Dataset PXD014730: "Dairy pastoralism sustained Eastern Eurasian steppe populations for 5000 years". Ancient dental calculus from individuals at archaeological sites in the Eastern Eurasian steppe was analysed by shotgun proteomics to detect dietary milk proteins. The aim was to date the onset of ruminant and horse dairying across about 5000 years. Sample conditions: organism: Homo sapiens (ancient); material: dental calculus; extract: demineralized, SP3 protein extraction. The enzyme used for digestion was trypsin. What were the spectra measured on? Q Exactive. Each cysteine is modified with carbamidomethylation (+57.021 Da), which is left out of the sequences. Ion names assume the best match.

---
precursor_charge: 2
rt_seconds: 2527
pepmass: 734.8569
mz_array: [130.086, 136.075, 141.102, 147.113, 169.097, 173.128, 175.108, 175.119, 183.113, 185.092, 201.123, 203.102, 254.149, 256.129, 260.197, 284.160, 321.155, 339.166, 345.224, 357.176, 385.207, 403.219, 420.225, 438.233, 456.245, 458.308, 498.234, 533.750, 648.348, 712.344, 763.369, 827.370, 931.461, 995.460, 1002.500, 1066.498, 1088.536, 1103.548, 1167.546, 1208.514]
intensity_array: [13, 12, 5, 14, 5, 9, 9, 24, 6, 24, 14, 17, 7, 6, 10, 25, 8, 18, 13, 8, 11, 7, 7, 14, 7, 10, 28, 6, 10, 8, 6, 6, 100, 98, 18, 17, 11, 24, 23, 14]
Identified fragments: 175.12 -> y1+ +R; 712.34 -> y6+; 827.37 -> y7+ +D; 995.46 -> y9+ +PA; 498.23 -> y9++; 1066.50 -> y10+ +A; 533.75 -> y10++; 1167.55 -> y11+ +T; 203.10 -> b2+ +TT; 403.22 -> b4+ +VT; 648.35 -> y6-CH4SO+; 763.37 -> y7-CH4SO+; 931.46 -> y9-CH4SO+; 1002.50 -> y10-CH4SO+; 1103.55 -> y11-CH4SO+; 185.09 -> b2-H2O+; 284.16 -> b3-H2O+; 385.21 -> b4-H2O+; 456.25 -> b5-H2O+; 175.11 -> a2+; 141.10 -> internal AP-CO; 169.10 -> internal AP; 173.13 -> internal TV-CO; 183.11 -> internal TV-H2O; 201.12 -> internal TV
Suggested sequence: TTVTAPADM[+15.9949]TAFAR
Posterior probability: 0.99
Mods: oxidation on M9
Calculated monoisotopic mass: 1467.7028 Da
Precursor mass error: -2.4 ppm
Intensity explained: 75%
Cleavages seen: 7 of 13
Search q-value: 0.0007
Observed mass: 1467.699 Da
Residues whose order the peaks leave open: P6-A7, M9-A13